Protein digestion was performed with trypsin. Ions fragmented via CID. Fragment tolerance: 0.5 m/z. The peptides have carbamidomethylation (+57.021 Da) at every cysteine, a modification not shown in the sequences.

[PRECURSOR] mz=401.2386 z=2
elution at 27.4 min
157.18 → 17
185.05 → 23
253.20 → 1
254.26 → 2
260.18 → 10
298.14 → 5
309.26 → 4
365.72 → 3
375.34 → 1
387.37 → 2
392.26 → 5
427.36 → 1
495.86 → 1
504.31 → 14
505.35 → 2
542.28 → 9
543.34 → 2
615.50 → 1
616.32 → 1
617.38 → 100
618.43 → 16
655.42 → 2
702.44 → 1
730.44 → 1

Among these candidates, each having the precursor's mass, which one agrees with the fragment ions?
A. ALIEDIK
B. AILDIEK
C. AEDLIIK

Answer: A, ALIEDIK. Matches (b and y ions) = 12 for A, 8 for B and 5 for C.

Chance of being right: 99%
Annotation:
157.18 → a2
185.05 → b2
260.18 → y2
298.14 → b3
309.26 → y5 2+
365.72 → y6 2+
392.26 → prec-H2O 2+
504.31 → y4
505.35 → y4 isotope
542.28 → b5
543.34 → b5 isotope
617.38 → y5
618.43 → y5 isotope
655.42 → b6